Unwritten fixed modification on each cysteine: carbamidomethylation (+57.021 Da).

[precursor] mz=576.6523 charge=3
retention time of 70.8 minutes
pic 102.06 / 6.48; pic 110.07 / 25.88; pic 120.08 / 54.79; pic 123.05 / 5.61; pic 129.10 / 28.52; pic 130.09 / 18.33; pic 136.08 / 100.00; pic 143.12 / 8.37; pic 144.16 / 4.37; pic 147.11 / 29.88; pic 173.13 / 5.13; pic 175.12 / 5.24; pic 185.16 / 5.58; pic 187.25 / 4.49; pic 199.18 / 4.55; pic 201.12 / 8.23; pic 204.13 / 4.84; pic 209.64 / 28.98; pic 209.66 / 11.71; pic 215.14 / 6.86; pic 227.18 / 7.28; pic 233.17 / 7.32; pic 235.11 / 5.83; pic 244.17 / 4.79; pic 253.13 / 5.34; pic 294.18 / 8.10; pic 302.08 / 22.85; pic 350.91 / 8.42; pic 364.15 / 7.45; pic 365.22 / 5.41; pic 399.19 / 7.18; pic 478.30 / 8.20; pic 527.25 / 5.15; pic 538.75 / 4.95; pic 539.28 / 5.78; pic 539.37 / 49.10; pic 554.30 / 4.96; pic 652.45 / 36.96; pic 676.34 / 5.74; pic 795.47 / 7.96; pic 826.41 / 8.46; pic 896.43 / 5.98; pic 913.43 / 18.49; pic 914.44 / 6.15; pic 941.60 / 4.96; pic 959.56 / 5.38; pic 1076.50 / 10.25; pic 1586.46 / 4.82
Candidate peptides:
1) RLLGVIYSGLEQHDK	secure, 99%
Modified residues: none | Molecular formula: C77H126N22O23 | Monoisotopic mass: 1726.9366 Da | Share of listed intensity explained: 56% | Backbone bonds with an ion: 7 of 14 | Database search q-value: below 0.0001 | Precursor neutral mass: 1726.935 Da | Stretches of unproven order: R1-V5, L10-Q12, H13-D14
Assignments: 102.06 (immonium E); 110.07 (immonium H); 129.10 (y1-H2O); 130.09 (y1-NH3); 136.08 (immonium Y); 147.11 (y1); 199.18 (internal LL-CO); 227.18 (internal LL); 399.19 (y3); 538.75 (y9²⁺); 539.37 (b5); 652.45 (b6); 826.41 (y7); 913.43 (y8); 959.56 (b9); 1076.50 (y9)

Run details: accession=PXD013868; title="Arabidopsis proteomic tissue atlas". The sample was prepared from Arabidopsis thaliana. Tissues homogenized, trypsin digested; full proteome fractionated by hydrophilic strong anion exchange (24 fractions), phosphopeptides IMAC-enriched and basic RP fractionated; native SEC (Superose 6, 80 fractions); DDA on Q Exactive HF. The sample: strain: Columbia-0; genotype: wild type. Proteins were digested with trypsin. Spectra were acquired by HCD fragmentation; the instrument was Q Exactive HF.